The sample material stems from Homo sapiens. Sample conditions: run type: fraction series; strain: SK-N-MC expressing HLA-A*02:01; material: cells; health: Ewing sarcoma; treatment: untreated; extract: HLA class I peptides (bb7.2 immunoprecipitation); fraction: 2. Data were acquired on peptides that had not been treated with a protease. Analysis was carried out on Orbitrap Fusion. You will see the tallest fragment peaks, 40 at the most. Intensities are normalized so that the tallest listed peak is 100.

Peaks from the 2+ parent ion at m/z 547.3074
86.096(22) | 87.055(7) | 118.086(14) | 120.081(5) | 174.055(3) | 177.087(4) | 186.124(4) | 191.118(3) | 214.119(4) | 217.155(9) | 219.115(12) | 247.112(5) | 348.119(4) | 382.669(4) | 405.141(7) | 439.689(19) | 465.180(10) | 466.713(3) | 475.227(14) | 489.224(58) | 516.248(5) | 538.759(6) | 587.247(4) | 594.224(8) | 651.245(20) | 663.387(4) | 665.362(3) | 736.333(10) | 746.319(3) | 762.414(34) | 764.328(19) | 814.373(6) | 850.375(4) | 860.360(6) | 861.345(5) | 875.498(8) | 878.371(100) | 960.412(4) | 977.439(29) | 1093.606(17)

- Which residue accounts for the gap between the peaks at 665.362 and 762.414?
  Delta = 97.052; match: proline (P) (residue mass 97.053).

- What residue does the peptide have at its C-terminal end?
  That is valine (V).

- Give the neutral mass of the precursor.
  In daltons, 1092.600, from (m/z − 1.00728) × 2.

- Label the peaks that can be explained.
  118.086 y1, 665.362 y5, 762.414 y6, 875.498 y7, 219.115 b2, 191.118 a2, 1093.606 precursor, 86.096 imm(L/I), 120.081 imm(F)

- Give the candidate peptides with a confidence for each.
  FALPYIRDV 0.99

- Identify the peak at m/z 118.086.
  Ion y1 is the peak at m/z 118.086: the last residue (V), charge 1+.

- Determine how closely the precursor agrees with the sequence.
  Taking 547.3057 as the calculated m/z, the error equals +3.2 ppm.

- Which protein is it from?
  Uroporphyrinogen decarboxylase (UROD, P06132), residues 232 to 240.

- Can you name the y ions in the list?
  y1, y5, y6 and y7.